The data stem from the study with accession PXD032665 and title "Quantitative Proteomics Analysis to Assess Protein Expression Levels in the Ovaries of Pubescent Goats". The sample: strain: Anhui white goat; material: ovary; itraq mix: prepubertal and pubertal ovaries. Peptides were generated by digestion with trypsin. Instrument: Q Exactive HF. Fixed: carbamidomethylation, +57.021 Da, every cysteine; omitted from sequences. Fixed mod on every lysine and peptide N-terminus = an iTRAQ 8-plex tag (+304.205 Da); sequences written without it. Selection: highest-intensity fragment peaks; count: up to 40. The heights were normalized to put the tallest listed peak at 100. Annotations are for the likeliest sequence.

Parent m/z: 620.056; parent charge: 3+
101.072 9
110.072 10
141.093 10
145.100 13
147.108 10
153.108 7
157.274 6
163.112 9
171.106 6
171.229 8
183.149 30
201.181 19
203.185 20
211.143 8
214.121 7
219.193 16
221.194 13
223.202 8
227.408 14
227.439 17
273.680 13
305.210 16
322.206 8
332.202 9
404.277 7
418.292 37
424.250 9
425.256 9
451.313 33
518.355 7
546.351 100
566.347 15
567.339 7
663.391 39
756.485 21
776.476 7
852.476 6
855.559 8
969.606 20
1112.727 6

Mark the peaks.
451.313 y1, 566.347 y2, 663.391 y3, 332.202 y3^2+, 776.476 y4, 418.292 b1, 546.351 b2, 756.485 b4, 855.559 b5, 969.606 b6, 518.355 a2, 183.149 internal-PI-CO, 211.143 internal-PI, 424.250 internal-PIVN, 101.072 Q immonium, 305.210 tag ion

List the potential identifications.
LQPIVNLLPDK
ID confidence: 0.99
Runners-up: none close

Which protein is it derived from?
Regulator of MON1-CCZ1 (RMC1, A0A452FZ08), residues 355 to 365 (not unique: other genes encoding it, 1).

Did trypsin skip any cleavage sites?
There are none.

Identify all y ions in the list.
y1, y2, y3 and y4.

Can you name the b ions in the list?
b1, b2, b4, b5 and b6.